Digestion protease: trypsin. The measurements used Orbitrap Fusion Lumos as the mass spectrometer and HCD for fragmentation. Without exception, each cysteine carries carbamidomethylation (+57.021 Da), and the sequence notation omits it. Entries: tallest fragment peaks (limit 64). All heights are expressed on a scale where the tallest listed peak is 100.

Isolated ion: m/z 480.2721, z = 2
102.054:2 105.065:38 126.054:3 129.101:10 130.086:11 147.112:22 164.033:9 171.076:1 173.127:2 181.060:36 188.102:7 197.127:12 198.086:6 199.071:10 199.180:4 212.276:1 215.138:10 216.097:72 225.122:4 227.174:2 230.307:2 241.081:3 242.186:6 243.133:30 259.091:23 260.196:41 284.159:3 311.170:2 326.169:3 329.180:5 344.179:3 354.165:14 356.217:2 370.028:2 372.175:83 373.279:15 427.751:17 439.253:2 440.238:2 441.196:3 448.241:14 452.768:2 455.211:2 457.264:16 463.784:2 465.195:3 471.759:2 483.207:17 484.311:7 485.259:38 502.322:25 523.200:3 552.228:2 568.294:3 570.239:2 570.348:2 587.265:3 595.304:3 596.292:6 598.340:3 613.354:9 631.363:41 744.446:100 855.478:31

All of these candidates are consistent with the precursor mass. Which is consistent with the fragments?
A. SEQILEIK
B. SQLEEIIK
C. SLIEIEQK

B. Matching the b and y ions to the spectrum gives 3 for A, 9 for B and 1 for C.

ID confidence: very strong
Peak labels:
| m/z | ion |
|---|---|
| 147.112 | y1+ |
| 260.196 | y2+ |
| 373.279 | y3+ |
| 502.322 | y4+ |
| 631.363 | y5+ |
| 744.446 | y6+ |
| 216.097 | b2+ |
| 329.180 | b3+ |
| 587.265 | b5+ |
| 129.101 | y1-H2O+ |
| 130.086 | y1-NH3+ |
| 242.186 | y2-H2O+ |
| 484.311 | y4-H2O+ |
| 613.354 | y5-H2O+ |
| 855.478 | y7-NH3+ |
| 427.751 | y7-H2O++ |
| 198.086 | b2-H2O+ |
| 199.071 | b2-NH3+ |
| 311.170 | b3-H2O+ |
| 441.196 | b4-NH3+ |
| 570.239 | b5-NH3+ |
| 188.102 | a2+ |
| 471.759 | parent-NH3++ |
| 199.180 | internal-II-CO |
| 215.138 | internal-LE-CO |
| 225.122 | internal-LE-H2O |
| 227.174 | internal-II |
| 241.081 | internal-EE-H2O |
| 243.133 | internal-LE |
| 259.091 | internal-EE |
| 354.165 | internal-LEE-H2O |
| 356.217 | internal-EII |
| 372.175 | internal-LEE |
| 485.259 | internal-LEEI |
| 102.054 | imm E |